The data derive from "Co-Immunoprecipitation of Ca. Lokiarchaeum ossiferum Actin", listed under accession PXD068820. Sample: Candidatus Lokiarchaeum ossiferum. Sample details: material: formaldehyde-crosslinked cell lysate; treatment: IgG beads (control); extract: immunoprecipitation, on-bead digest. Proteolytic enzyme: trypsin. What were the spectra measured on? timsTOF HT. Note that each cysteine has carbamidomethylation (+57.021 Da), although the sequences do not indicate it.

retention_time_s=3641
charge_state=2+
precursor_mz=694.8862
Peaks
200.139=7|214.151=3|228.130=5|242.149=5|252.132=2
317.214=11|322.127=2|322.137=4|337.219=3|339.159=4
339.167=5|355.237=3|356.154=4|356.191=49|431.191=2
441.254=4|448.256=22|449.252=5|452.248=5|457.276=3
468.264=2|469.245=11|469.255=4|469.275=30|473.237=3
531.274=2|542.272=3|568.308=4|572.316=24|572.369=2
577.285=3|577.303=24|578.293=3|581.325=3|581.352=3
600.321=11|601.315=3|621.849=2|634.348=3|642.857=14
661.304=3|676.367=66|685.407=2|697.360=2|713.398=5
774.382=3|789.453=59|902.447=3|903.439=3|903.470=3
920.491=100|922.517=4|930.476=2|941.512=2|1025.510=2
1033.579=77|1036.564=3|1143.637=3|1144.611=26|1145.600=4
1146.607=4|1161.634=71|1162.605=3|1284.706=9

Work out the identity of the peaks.
920.491 y8; 1033.579 y9; 1161.634 y10; 676.367 y6; 789.453 y7; 356.191 b3; 469.275 b4; 1144.611 y10-NH3; 577.303 y5; 572.316 y10-H2O^2; 448.256 y4; 317.214 y3; 600.321 b5; 200.139 a2; 242.149 int IQ; 339.167 b3-NH3; 452.248 b4-NH3; 228.130 b2; 713.398 b6; 1143.637 y10-H2O; 903.470 y8-NH3; 581.325 y10^2; 685.407 a6; 941.512 b8

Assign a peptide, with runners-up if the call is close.
NIQLMIVEMGLK (0.99)

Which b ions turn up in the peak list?
b2, b3, b4, b5, b6 and b8.